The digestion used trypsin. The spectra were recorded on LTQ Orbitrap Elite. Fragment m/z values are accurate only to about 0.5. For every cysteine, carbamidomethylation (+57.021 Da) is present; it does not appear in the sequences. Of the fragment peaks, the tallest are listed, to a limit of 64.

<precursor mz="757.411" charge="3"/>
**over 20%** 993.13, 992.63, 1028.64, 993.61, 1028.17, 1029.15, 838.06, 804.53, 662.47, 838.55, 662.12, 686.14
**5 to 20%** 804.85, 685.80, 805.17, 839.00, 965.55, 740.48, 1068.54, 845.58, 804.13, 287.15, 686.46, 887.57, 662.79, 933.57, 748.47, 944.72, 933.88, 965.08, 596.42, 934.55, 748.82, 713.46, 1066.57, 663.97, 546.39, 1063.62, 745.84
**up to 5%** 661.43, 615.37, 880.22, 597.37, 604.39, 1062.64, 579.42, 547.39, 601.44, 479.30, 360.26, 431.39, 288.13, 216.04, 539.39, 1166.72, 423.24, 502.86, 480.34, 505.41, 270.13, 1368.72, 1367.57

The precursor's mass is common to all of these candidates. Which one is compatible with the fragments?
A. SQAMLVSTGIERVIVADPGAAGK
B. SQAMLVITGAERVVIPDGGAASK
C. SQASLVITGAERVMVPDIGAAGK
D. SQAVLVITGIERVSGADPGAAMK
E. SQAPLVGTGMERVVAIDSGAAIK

E, sequence SQAPLVGTGMERVVAIDSGAAIK.

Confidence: 99%
Peaks accounted for: 546.39 is y6, 661.43 is y7, 845.58 is y9, 838.06 is y17^2, 887.57 is y18^2, 992.63 is y20^2, 662.47 is y20^3, 1028.17 is y21^2, 686.14 is y21^3, 287.15 is b3, 596.42 is b6, 713.46 is b14^2, 748.82 is b15^2, 1062.64 is b22^2, 579.42 is b6-NH3, 547.39 is y6 M+1, 597.37 is b6 M+1